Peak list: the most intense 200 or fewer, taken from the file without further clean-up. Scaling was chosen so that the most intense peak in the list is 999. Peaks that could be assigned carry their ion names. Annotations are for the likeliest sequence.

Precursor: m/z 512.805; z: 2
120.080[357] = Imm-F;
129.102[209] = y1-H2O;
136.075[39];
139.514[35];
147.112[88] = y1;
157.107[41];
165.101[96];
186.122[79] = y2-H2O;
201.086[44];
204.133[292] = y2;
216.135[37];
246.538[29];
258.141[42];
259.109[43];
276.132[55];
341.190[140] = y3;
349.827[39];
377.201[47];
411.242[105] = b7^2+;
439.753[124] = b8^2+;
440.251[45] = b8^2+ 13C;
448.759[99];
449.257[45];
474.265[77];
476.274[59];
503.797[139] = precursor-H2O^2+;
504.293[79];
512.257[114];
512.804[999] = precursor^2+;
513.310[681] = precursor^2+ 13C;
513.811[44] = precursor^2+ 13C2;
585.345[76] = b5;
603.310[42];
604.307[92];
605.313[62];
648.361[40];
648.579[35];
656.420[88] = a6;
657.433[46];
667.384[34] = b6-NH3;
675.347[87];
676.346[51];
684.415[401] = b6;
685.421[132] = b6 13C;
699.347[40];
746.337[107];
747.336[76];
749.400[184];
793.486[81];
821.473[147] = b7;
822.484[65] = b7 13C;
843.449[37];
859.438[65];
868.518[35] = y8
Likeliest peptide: RPLFAVHGK - 0.99
Modifications: none | Chemical formula: C48H77N15O10 | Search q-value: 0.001 | Order not shown by the fragments: P2-A5

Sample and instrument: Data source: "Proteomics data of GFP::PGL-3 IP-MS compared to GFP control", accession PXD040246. organism=Caenorhabditis elegans. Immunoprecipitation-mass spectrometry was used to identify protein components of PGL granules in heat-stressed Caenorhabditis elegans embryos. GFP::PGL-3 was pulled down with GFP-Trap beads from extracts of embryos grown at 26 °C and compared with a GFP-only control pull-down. Sample conditions: material: embryos; treatment: heat stress (26 °C); extract: GFP-Trap immunoprecipitation. The enzyme used for digestion was trypsin. Which instrument and fragmentation? Orbitrap Exploris 480 and HCD.